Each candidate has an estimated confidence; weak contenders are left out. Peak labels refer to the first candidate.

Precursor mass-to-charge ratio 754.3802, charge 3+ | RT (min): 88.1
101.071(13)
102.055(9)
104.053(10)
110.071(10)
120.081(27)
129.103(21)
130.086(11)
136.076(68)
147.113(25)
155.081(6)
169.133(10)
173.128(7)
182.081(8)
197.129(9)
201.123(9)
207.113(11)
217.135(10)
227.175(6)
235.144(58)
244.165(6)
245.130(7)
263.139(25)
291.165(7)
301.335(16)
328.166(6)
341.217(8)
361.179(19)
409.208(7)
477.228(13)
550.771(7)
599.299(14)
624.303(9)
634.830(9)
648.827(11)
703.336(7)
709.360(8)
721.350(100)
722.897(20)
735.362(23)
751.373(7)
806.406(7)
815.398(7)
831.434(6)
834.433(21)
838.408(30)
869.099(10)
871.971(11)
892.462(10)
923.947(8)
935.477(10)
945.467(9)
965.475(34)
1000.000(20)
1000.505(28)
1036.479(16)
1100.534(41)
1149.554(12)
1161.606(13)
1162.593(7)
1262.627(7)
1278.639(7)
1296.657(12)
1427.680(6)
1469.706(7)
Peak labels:
y1+ +K 147.11
y3+ +GS 291.17
y5+ +GE 477.23
y6+ +F 624.30
y7+ +P 721.35
y7++ 361.18
y8+ +I 834.43
y9+ +M 965.48
y11+ +PV 1161.61
y18++ 935.48
y19++ +E 1000.00
b2+ +YV 263.14
b7+ 831.43
b10+ +PGD 1100.53
b10++ 550.77
b11++ +P 599.30
b12+ +V 1296.66
b12++ 648.83
y1-H2O+ 129.10
y1-NH3+ 130.09
y7-H2O+ 703.34
y8-NH3++ 409.21
b2-H2O+ 245.13
b12-H2O+ 1278.64
a2+ 235.14
int PG 155.08
int VP-CO 169.13
int VP 197.13
int PVM 328.17
immonium E 102.06
immonium M 104.05
immonium F 120.08
immonium Y 136.08
y19++ iso1 1000.51
Proposed peptide: YVESPRVPGDPVMIPFGEGSK
How sure: 99%
Modifications: none
Calculated monoisotopic mass: 2260.1198 Da
Error: -0.5 ppm
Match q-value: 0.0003
Observed mass: 2260.119 Da
Stretches of unproven order: Y1-V2, S4-V7, P8-D10, G17-E18, G19-S20

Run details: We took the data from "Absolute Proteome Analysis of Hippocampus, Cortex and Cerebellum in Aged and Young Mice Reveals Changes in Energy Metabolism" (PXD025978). The sample comes from Mus musculus. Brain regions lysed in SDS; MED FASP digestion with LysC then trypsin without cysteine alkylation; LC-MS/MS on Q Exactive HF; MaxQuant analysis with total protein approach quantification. The sample: strain: C57BL/10J; extract: SDS lysate, MED FASP LysC and trypsin digest. The peptides come from proteins digested with trypsin. Measured on Q Exactive HF (HCD).